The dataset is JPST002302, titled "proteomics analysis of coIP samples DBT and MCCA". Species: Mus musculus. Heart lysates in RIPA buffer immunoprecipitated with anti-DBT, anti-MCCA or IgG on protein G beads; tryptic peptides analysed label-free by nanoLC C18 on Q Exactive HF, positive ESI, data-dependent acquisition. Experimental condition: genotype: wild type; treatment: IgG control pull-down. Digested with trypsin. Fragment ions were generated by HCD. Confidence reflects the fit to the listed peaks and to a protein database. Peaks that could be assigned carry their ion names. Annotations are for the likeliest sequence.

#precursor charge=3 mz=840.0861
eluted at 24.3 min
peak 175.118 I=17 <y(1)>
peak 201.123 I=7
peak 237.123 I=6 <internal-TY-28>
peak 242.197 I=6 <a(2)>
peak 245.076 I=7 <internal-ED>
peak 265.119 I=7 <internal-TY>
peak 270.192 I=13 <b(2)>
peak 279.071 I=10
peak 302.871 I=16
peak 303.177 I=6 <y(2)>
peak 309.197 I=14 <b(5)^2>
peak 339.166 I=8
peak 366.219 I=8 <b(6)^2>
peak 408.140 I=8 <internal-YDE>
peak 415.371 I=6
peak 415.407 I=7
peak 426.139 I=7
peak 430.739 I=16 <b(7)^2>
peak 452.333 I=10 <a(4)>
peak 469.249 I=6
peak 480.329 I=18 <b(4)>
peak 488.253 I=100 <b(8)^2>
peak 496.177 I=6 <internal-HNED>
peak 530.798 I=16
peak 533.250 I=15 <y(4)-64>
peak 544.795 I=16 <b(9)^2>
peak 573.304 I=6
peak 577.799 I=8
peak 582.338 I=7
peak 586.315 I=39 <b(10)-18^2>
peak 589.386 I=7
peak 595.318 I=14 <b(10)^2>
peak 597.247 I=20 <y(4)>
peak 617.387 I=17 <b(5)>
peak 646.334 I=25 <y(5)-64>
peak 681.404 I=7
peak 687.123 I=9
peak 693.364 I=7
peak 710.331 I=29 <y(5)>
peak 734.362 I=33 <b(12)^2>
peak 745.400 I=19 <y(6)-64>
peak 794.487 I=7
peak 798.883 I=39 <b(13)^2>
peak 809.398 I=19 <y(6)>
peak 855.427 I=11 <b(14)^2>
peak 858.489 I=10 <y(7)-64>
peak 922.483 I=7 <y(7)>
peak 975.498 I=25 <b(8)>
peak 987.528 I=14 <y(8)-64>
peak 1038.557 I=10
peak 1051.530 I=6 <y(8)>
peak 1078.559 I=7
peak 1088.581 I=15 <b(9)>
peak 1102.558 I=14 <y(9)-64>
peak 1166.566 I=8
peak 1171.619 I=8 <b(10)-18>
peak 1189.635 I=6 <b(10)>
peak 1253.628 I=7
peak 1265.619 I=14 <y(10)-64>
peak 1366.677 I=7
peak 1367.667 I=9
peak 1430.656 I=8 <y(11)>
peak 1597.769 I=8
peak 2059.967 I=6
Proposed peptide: RIPIHNEDITYDELVLM(+15.99)M(+15.99)QR
Posterior probability: 99%
PTMs: oxidation on M17 and oxidation on M18
Calculated monoisotopic mass: 2517.2356 Da
Share of listed intensity explained: 77%
Backbone bonds with an ion: 15 of 19
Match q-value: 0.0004